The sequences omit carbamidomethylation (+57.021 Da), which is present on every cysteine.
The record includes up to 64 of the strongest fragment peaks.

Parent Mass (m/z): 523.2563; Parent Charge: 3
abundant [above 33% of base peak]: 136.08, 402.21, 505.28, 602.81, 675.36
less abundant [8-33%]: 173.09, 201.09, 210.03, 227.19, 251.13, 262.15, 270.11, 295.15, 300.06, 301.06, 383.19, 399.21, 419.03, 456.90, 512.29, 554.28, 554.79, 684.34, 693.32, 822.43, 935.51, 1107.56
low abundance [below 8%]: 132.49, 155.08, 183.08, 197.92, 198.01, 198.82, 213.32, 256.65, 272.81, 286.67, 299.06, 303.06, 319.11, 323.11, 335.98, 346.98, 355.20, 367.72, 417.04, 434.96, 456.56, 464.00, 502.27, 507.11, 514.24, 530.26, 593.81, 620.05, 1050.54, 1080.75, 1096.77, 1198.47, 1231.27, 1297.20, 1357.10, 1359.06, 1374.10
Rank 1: EAYPGDLFYLHSR
Match probability: 0.99
Other contenders: none close
Modified residues: none
Calculated mass: 1566.7467 Da
Mass error: +0.2 ppm
Intensity explained: 58%
Bonds covered: 10 of 12
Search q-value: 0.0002
Protein: ATP synthase subunit alpha (atpA, Q3ZZT9)
Annotation:
- 262.15: y2+
- 399.21: y3+
- 512.29: y4+
- 256.65: y4++
- 675.36: y5+
- 822.43: y6+
- 935.51: y7+
- 1050.54: y8+
- 1107.56: y9+
- 554.28: y9++
- 602.81: y10++
- 402.21: y10+++
- 684.34: y11++
- 456.56: y11+++
- 201.09: b2+
- 593.81: y10-H2O++
- 183.08: b2-H2O+
- 173.09: a2+
- 155.08: internal-PG
- 270.11: internal-PGD
- 383.19: internal-PGDL
- 530.26: internal-PGDLF
- 693.32: internal-PGDLFY
- 136.08: imm. Y
- 456.90: y11+++ M+1

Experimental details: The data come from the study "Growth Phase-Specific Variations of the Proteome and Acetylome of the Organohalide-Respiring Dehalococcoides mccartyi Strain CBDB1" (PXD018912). The sample was obtained from Dehalococcoides mccartyi CBDB1. Sample details: strain: CBDB1; material: cells; medium: carbonate-buffered synthetic medium with acetate, hydrogen and 1,2,3-trichlorobenzene. Digestion of the proteins employed trypsin.